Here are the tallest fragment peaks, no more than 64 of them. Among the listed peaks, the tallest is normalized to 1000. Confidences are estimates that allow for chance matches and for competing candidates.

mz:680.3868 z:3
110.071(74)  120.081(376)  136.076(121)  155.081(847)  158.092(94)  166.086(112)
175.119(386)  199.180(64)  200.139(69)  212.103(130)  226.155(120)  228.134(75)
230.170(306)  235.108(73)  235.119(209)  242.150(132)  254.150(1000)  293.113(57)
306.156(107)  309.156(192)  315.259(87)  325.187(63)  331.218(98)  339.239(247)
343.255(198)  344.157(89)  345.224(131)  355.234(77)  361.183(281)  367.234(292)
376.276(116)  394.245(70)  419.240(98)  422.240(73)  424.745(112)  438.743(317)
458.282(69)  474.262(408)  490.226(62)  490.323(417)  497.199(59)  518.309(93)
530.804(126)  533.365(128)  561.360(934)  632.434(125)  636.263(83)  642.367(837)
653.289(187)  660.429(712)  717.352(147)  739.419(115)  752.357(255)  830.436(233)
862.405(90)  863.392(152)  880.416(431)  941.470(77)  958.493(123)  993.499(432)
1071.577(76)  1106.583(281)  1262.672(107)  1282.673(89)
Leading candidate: [TMT6plex]-LFAVPPNLQLNEQ[Deamidated]GLR
ID confidence: 70%
Lower-ranked matches: [TMT6plex]-LFAVPPNLQLN[Deamidated]EQGLR, 25%
Positional isomers that this scan does not fully resolve.
Measured neutral mass: 2038.139 Da
Assigned peaks, taking the likeliest candidate:
m/z 120.081: imm(F)
m/z 158.092: y1-NH3
m/z 175.119: y1
m/z 230.170: cleaved tag
m/z 309.156: internal PPN
m/z 315.259: a1
m/z 325.187: internal PNL
m/z 343.255: b1
m/z 345.224: y3
m/z 355.234: internal LQL
m/z 422.240: internal PPNL
m/z 474.262: y4
m/z 490.323: b2
m/z 533.365: a3
m/z 561.360: b3
m/z 632.434: a4
m/z 660.429: b4
m/z 717.352: y6
m/z 830.436: y7
m/z 941.470: y8-NH3
m/z 958.493: y8
m/z 1071.577: y9
m/z 1282.673: y11

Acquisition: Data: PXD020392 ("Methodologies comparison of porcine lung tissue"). Source organism: Sus scrofa domesticus. Lung proteins extracted by boiling in SDS/NP-40 lysis buffer, BCA and in-gel quantitation, TMT 11-plex labelling, peptide fractionation, Orbitrap LC-MS with MS2, SPS-MS3 or RTS-MS3 acquisition. Sample conditions: material: lung tissue; tmt mix: control and hydrogen sulfide inhalation lung samples; fraction: fraction 4. Proteins were cut into peptides with trypsin. Tandem mass spectra were obtained on Orbitrap Fusion Lumos by means of HCD fragmentation.